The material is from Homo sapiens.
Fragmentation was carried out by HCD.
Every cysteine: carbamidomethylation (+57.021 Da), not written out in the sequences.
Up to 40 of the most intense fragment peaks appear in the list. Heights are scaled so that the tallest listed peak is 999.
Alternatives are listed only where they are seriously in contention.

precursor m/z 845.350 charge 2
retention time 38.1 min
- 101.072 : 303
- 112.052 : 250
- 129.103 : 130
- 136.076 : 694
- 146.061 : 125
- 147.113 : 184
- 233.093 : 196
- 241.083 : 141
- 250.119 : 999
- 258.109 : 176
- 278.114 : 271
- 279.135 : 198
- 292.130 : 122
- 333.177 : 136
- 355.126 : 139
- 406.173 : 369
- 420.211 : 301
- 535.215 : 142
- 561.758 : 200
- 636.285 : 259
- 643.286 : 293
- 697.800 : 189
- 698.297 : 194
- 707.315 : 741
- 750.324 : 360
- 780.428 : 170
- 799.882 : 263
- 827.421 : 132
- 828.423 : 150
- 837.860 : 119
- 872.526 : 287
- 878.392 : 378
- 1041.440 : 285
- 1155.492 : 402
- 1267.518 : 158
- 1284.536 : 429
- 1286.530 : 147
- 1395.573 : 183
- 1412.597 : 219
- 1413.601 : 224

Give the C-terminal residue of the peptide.
Lysine, K.

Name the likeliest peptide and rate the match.
NYQQ(deam)NYQNSESGEK
Probability correct: 99%

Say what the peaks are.
101.072 (immonium Q) | 129.103 (y1-H2O) | 136.076 (immonium Y) | 147.113 (y1) | 250.119 (a2) | 258.109 (internal QQ(deam)) | 278.114 (b2) | 292.130 (internal YQ) | 333.177 (y3) | 406.173 (b3) | 420.211 (y4) | 535.215 (b4) | 636.285 (y6) | 697.800 (y12-H2O(2+)) | 698.297 (y12-H2O(2+) iso1) | 750.324 (y7) | 878.392 (y8) | 1041.440 (y9) | 1155.492 (y10) | 1267.518 (y11-NH3) | 1284.536 (y11) | 1395.573 (y12-NH3) | 1412.597 (y12) | 1413.601 (y12 iso1)

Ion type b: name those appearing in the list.
b2, b3 and b4.

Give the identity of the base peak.
m/z 250.119 is due to a2, that is, the first 2 residues (NY), charge 1+, minus CO.

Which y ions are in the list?
y1, y3, y4, y6, y7, y8, y9, y10, y11 and y12.